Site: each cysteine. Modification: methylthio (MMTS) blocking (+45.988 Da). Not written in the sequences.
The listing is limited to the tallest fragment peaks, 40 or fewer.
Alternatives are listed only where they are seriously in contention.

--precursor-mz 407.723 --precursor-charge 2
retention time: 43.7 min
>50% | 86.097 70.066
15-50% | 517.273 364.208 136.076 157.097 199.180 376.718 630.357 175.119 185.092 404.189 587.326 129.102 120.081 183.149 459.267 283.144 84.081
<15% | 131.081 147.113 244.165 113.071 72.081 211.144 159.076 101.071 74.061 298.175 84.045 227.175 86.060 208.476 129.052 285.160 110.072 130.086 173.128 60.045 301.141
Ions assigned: 175.119: y1; 404.189: y3; 517.273: y4; 630.357: y5; 364.208: y6(2+); 185.092: b2; 298.175: b3; 60.045: a1; 157.097: a2; 183.149: internal PL-CO; 199.180: internal LL-CO; 211.144: internal PL; 227.175: internal LL; 70.066: imm(P); 86.097: imm(L/I)
Top candidate: SPLLNDR
ID confidence: high
Chemical formula: C34H59N11O12
Monoisotopic mass: 813.4345 Da
Share of listed intensity explained: 60%
Backbone bonds with an ion: 5 of 6
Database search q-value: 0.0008
Order taken from the database: N5-D6

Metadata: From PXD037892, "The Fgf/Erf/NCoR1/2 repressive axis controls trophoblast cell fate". The sample is from Mus musculus. The protease here was trypsin. Fragmentation used: HCD.